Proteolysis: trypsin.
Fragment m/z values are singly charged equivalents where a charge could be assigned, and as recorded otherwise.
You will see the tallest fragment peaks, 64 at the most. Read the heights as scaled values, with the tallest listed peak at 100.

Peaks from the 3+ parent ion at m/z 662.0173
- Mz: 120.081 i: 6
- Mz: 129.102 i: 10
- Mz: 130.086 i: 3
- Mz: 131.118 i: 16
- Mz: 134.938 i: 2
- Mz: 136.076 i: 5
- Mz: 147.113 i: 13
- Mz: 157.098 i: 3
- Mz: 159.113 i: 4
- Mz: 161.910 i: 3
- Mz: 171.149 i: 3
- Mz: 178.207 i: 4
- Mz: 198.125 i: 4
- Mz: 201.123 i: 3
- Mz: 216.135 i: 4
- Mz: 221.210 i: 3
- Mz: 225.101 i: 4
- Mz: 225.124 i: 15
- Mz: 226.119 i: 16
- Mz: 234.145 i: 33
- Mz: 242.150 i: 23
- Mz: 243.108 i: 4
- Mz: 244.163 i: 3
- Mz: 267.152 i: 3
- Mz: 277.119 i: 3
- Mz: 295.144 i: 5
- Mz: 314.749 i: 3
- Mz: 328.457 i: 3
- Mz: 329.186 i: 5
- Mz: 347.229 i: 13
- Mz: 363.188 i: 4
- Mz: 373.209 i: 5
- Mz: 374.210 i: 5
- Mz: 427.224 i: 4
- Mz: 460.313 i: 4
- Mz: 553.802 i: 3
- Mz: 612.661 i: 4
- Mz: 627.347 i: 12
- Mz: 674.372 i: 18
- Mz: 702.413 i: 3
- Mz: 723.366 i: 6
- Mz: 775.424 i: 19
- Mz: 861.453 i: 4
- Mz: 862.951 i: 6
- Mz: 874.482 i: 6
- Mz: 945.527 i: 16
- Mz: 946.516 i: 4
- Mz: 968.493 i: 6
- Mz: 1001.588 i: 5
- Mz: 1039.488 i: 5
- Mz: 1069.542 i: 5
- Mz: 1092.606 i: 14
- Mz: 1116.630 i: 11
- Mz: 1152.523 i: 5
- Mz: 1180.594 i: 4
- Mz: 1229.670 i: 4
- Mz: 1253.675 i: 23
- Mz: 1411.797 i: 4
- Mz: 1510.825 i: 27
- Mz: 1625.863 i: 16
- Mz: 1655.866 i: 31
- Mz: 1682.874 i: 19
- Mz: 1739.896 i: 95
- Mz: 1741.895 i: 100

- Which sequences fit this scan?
  * LQSPIESHFAVTPTIESK [firm, 99%]

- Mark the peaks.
  imm F (120.081), y1-H2O (129.102), y1-NH3 (130.086), y1 (147.113), y2-H2O (216.135), b2-NH3 (225.124), y2 (234.145), b2 (242.150), b3 (329.186), y3 (363.188), y6 (674.372), y13 2+ (723.366), y7 (775.424), y16-H2O 2+ (862.951), y8 (874.482), y9 (945.527), y10 (1092.606), y11 (1229.670), y15 (1655.866)

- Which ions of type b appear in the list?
  b2 and b3.

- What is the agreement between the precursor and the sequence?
  Error in ppm: -0.6 (calculated m/z 662.0177).

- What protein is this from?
  Protein FAM91A1 (LOC113503321, A0A7E5WJW2, Trichoplusia ni), residues 706 to 723.